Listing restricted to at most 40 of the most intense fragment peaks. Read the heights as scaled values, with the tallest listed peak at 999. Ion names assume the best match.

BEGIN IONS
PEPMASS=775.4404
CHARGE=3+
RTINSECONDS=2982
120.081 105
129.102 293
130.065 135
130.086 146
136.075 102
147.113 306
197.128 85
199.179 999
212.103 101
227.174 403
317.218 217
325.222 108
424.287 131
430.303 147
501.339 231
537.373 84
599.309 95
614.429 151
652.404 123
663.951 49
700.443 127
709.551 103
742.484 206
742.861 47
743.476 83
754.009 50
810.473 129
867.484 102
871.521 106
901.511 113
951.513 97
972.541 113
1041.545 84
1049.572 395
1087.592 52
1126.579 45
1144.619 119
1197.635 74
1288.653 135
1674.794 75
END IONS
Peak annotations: 129.102 -> y1-H2O; 130.086 -> y1-NH3; 147.113 -> y1; 197.128 -> PV internal; 199.179 -> a2; 227.174 -> b2; 317.218 -> y3; 325.222 -> PVK internal; 430.303 -> y4; 501.339 -> y5; 537.373 -> PVKVL internal; 614.429 -> y6; 652.404 -> PVKVLD internal; 742.484 -> y7; 871.521 -> y8; 951.513 -> y19(2+); 1049.572 -> y21(2+); 1087.592 -> y10; 1144.619 -> y11; 1288.653 -> y13
Best candidate: IIPVKVLDSAGSGDTEQIALGIK
Assignment confidence: 99%
Mods: none | Calculated mass: 2323.2999 Da | Explained intensity: 70% | Cleavages seen: 12 of 22 | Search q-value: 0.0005 | Protein match: Cell wall-associated protease (wprA, P54423) | Protein positions: 524-546 | Protein's organism: Bacillus subtilis | Neutral mass: 2323.299 Da | Order not fixed by the main ion series: P3-V4, K5-A10, G11-S12, D14-T15, G21-I22

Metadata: Sample: Bacillus subtilis. Conditions of this sample: strain: NCIB3610. Protein digestion was performed with trypsin. Data acquired on Q Exactive.